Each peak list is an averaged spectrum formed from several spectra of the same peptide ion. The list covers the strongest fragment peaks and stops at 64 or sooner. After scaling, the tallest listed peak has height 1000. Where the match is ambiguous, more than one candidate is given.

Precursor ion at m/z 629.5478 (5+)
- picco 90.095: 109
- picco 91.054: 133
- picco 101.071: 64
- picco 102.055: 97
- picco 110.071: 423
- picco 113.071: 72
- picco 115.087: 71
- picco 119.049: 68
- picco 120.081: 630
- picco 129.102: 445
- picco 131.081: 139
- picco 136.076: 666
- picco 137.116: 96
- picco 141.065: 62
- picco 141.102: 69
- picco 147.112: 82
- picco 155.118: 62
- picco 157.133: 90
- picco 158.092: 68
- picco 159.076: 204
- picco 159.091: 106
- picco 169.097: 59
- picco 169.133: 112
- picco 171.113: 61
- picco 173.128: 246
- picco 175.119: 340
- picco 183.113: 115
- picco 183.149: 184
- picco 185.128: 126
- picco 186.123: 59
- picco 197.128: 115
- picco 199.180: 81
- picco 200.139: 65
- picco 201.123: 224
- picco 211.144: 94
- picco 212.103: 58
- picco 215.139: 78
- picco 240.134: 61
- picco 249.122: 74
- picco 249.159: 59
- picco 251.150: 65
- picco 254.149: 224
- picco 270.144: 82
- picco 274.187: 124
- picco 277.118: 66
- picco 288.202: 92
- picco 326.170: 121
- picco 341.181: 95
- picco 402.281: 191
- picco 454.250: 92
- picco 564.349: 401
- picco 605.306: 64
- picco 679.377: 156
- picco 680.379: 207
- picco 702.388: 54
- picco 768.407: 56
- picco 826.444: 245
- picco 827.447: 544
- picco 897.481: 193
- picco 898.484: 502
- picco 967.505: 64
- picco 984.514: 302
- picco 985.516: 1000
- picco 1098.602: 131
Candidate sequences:
1. EIKELLPPVALLEKFPATEN(deam)AANTVAHAR [weak]
2. EIKELLPPVALLEKFPATENAAN(deam)TVAHAR [very weak]
The fragments leave the site open.
Fragment matches for the leading candidate: 102.055 (a1), 110.071 (imm. H), 120.081 (imm. F), 158.092 (y1-17), 175.119 (y1), 215.139 (a2), 454.250 (y4), 768.407 (y7), 897.481 (b25^3)

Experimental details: The biological source of the sample is Escherichia coli. Fragmentation technique: HCD.